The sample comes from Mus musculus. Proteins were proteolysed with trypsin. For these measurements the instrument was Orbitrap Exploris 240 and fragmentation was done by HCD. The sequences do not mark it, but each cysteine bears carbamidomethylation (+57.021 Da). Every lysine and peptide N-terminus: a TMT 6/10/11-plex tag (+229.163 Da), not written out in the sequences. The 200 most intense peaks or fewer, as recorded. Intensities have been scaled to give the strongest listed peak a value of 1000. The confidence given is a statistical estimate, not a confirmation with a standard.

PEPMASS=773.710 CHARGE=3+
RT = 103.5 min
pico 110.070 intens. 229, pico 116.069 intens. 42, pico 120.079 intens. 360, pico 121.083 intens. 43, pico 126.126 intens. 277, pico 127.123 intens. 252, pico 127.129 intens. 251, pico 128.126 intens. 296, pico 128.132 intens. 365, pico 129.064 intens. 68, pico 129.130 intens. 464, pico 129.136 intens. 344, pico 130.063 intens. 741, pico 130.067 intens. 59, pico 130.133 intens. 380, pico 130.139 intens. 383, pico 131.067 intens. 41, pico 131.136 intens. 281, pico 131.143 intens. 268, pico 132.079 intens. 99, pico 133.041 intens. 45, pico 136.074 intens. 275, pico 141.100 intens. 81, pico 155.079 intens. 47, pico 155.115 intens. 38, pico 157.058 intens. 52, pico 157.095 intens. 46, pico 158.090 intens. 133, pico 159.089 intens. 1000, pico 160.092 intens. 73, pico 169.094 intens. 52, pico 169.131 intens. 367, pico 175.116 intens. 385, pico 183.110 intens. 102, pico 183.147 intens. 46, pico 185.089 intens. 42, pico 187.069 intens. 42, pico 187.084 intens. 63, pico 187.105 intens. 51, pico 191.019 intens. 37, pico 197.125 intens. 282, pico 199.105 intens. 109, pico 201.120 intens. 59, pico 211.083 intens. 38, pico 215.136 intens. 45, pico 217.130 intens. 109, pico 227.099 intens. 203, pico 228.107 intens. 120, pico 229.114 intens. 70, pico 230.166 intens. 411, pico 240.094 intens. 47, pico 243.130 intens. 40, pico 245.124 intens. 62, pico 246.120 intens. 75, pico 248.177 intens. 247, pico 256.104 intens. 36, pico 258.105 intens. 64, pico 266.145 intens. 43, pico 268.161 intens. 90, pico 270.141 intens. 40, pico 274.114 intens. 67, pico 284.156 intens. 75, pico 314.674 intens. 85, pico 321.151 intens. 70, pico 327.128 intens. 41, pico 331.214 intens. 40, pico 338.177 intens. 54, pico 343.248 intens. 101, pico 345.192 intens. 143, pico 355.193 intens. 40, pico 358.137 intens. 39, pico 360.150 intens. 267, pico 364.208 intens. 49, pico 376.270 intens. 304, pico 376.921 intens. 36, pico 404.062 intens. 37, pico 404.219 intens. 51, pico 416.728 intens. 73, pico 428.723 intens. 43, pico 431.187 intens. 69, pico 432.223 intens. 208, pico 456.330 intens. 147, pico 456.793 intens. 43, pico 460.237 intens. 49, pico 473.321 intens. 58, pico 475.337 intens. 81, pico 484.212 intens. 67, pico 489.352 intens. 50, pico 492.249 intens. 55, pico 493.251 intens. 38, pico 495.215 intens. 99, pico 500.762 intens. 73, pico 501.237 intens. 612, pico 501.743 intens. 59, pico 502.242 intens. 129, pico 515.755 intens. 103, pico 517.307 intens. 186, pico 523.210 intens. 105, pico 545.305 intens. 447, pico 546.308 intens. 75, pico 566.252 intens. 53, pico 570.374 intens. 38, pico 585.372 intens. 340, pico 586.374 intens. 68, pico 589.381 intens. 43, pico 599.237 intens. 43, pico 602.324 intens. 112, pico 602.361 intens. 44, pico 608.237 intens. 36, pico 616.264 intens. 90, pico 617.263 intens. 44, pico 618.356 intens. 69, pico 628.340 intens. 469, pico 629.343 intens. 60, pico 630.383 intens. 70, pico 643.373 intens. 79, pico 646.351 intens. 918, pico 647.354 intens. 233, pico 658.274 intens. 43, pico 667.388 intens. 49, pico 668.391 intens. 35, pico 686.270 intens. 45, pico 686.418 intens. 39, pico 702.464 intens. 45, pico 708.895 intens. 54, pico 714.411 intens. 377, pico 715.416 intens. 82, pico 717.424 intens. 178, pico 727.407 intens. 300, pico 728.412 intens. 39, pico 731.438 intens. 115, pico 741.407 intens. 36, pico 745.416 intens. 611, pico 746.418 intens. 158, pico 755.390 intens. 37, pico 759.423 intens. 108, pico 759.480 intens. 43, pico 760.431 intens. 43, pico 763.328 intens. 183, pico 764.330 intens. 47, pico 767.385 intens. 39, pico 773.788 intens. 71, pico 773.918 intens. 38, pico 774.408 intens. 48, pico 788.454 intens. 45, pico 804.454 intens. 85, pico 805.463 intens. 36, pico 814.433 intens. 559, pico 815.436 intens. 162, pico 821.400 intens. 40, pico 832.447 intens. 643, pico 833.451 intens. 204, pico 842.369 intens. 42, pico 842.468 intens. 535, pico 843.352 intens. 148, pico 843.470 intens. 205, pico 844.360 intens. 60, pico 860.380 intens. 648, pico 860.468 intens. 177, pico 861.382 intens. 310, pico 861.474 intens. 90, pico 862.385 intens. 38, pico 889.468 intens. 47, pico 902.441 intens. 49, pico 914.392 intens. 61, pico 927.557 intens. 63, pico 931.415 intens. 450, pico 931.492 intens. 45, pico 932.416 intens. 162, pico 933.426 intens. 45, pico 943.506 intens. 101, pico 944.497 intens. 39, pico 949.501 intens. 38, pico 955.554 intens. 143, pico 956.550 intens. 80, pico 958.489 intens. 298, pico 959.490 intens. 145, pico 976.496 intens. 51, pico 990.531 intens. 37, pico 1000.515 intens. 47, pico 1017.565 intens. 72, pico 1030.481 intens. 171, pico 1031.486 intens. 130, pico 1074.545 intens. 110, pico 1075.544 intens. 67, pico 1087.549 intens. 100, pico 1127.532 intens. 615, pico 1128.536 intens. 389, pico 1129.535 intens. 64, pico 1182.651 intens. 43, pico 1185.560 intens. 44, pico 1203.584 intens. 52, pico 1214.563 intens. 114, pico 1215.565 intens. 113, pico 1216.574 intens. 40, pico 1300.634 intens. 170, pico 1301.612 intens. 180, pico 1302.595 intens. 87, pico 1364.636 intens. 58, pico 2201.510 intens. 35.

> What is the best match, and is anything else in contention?
DSLTVSWSSPVAPFDYYR, 0.99

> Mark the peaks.
120.079 = imm F, 121.083 = imm F iso1, 126.126 = reporter ion, 127.123 = reporter ion, 127.129 = reporter ion, 128.126 = reporter ion, 128.132 = reporter ion, 129.130 = reporter ion, 129.136 = reporter ion, 130.133 = reporter ion, 130.139 = reporter ion, 131.136 = reporter ion, 131.143 = reporter ion, 136.074 = imm Y, 141.100 = internal-AP-CO, 157.095 = internal-SP-CO, 158.090 = y1-NH3, 159.089 = imm W, 160.092 = imm W iso1, 169.094 = internal-AP, 169.131 = internal-PV-CO, 175.116 = y1, 183.110 = internal-SL-H2O, 185.089 = internal-SP, 187.105 = internal-VS, 197.125 = internal-PV, 201.120 = internal-SL, 215.136 = internal-LT, 217.130 = internal-PF-CO, 230.166 = intact tag, 245.124 = internal-PF, 246.120 = internal-SW-CO, 256.104 = internal-SW-H2O, 266.145 = internal-SPV-H2O, 268.161 = internal-PVA, 274.114 = internal-SW, 284.156 = internal-SPV, 321.151 = y2-NH3, 327.128 = internal-YY, 338.177 = y2, 345.192 = b1, 355.193 = internal-SPVA, 360.150 = internal-PFD, 431.187 = internal-APFD, 432.223 = b2, 484.212 = y3-NH3, 501.237 = y3, 502.242 = y3 iso1, 517.307 = a3, 523.210 = internal-PFDY, 545.305 = b3, 546.308 = b3 iso1, 599.237 = y4-NH3, 616.264 = y4, 617.263 = y4 iso1, 618.356 = a4, 628.340 = b4-H2O, 629.343 = b4-H2O iso1, 646.351 = b4, 647.354 = b4 iso1, 686.270 = internal-PFDYY, 717.424 = a5, 727.407 = b5-H2O, 728.412 = b5-H2O iso1, 745.416 = b5, 746.418 = b5 iso1, 763.328 = y5, 764.330 = y5 iso1, 804.454 = a6, 805.463 = a6 iso1, 814.433 = b6-H2O, 815.436 = b6-H2O iso1, 832.447 = b6, 833.451 = b6 iso1, 842.369 = y6-H2O, 843.352 = y6-NH3, 844.360 = y6-NH3 iso1, 860.380 = y6, 861.382 = y6 iso1, 862.385 = y6 iso2, 914.392 = y7-NH3, 931.415 = y7, 932.416 = y7 iso1, 933.426 = y7 iso2, 1000.515 = b7-H2O, 1030.481 = y8, 1031.486 = y8 iso1, 1087.549 = b8-H2O, 1127.532 = y9, 1128.536 = y9 iso1, 1129.535 = y9 iso2, 1214.563 = y10, 1215.565 = y10 iso1, 1216.574 = y10 iso2